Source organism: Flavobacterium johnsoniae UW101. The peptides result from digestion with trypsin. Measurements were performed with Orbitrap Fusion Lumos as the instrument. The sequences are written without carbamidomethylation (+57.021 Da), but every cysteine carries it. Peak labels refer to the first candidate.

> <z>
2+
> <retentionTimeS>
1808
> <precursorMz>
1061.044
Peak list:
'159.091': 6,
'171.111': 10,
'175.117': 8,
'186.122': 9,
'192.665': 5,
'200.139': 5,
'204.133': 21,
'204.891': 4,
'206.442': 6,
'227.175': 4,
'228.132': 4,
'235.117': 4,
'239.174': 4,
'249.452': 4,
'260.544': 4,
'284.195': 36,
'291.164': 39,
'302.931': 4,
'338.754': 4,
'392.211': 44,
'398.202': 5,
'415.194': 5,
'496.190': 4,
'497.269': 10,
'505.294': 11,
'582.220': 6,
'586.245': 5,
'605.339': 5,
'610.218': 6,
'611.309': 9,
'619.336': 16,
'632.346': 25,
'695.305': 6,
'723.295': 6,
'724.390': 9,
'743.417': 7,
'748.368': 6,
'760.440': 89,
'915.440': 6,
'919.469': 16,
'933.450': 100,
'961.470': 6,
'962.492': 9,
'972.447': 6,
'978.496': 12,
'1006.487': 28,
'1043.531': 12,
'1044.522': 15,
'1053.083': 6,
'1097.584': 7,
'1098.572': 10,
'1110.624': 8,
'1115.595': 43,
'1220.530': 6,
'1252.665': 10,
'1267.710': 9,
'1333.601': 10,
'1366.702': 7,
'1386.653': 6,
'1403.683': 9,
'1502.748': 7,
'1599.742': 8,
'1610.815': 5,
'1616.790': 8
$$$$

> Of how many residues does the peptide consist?
Number of residues: 20.

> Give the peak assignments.
y2: 204.133
y3: 291.164
y4: 392.211
y5: 505.294
y6: 619.336
y9: 919.469
y11: 1115.595
y12: 1252.665
y13: 1366.702
y14++: 748.368
b2: 171.111
b3: 284.195
b9: 1006.487
b13: 1403.683
b14: 1502.748
b15: 1616.790
y2-H2O: 186.122
y11-H2O: 1097.584
y11-NH3: 1098.572
b13-NH3: 1386.653
a9: 978.496
int(NI-CO): 200.139
int(II): 227.175
int(NI): 228.132
int(HP): 235.117
int(PVSN): 398.202
int(PVSNV): 497.269
int(PVSNVN): 611.309

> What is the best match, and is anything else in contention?
  GIILDNENHPVSNVNITSGK (prob. 0.99)

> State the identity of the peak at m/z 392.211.
m/z 392.211, ion y4, the last 4 residues (TSGK), charge 1+.

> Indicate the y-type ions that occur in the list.
y2, y3, y4, y5, y6, y9, y11, y12, y13 and y14.

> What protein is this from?
TonB-dependent receptor, plug (Fjoh_0118, A5FNS1), residues 28 to 47.